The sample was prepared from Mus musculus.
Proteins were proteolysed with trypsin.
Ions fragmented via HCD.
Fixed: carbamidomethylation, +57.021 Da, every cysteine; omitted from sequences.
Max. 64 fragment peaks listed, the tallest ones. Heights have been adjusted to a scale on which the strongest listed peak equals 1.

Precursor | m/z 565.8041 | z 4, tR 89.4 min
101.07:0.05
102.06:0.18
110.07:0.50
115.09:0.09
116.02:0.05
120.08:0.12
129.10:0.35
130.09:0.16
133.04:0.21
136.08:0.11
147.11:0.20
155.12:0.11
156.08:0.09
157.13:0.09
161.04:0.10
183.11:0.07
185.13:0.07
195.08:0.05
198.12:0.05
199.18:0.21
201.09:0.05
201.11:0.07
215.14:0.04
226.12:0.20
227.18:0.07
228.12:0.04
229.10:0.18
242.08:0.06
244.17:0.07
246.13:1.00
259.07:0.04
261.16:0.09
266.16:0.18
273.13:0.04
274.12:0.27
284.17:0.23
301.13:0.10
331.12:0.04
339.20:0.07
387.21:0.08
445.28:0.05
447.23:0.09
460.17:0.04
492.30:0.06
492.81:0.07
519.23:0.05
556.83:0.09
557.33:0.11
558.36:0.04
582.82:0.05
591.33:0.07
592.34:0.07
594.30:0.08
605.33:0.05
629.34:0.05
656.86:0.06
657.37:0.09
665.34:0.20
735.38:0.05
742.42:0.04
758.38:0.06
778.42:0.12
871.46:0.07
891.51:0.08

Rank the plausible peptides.
CLIAGERSKEPQLIAFYHK (near certain, 99%)

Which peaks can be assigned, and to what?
[(101.07, "imm(Q)"), (102.06, "imm(E)"), (110.07, "imm(H)"), (120.08, "imm(F)"), (129.10, "y1-18"), (130.09, "y1-17"), (133.04, "a1"), (136.08, "imm(Y)"), (147.11, "y1"), (157.13, "int. IA-28"), (185.13, "int. IA"), (198.12, "int. PQ-28"), (199.18, "int. LI-28"), (226.12, "int. PQ"), (227.18, "int. LI"), (246.13, "a2"), (266.16, "y2-18"), (273.13, "int. YH-28"), (274.12, "b2"), (284.17, "y2"), (301.13, "int. YH"), (339.20, "int. PQL"), (387.21, "b3"), (445.28, "int. LIAF"), (447.23, "y3"), (519.23, "int. AFYH"), (594.30, "y4"), (665.34, "y5"), (778.42, "y6"), (891.51, "y7")]